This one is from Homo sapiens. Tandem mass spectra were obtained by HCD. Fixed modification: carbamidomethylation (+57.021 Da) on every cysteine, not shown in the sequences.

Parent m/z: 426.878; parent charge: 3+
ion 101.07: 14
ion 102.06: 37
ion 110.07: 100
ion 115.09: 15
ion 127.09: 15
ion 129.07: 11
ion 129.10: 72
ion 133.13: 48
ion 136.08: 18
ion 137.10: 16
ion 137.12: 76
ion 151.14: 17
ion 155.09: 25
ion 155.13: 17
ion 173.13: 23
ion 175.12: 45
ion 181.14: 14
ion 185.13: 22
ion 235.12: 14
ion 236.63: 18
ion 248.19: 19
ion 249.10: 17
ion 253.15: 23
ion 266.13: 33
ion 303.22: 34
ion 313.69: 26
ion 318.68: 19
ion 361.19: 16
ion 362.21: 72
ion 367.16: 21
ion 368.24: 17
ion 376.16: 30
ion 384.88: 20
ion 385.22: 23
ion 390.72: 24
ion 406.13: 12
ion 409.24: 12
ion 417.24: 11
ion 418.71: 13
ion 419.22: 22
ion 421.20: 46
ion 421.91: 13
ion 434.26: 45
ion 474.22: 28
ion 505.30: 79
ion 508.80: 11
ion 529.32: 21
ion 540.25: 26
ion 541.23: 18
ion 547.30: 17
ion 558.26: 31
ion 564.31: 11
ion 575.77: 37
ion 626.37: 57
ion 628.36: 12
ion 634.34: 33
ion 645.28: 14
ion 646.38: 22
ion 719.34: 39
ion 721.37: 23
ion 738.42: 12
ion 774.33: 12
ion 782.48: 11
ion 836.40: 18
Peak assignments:
- 101.07: imm. Q
- 102.06: imm. E
- 175.12: y1+
- 253.15: y4++
- 303.22: y2+
- 361.19: y6++
- 421.20: precursor-NH3+++
- 434.26: y3+
- 474.22: y8-NH3++
- 505.30: y4+
- 540.25: y9++
- 541.23: b5-NH3+
- 558.26: b5+
- 575.77: y10++
- 634.34: y5+
- 645.28: b6+
- 721.37: y6+
- 774.33: b7+
- 836.40: y7+
Peptide matches:
#1 KADQDSEAMKR (confidence 99%)
Formula: C50H87N17O20S
Intensity explained: 34%
Bonds covered: 9 of 10
Observed mass: 1277.612 Da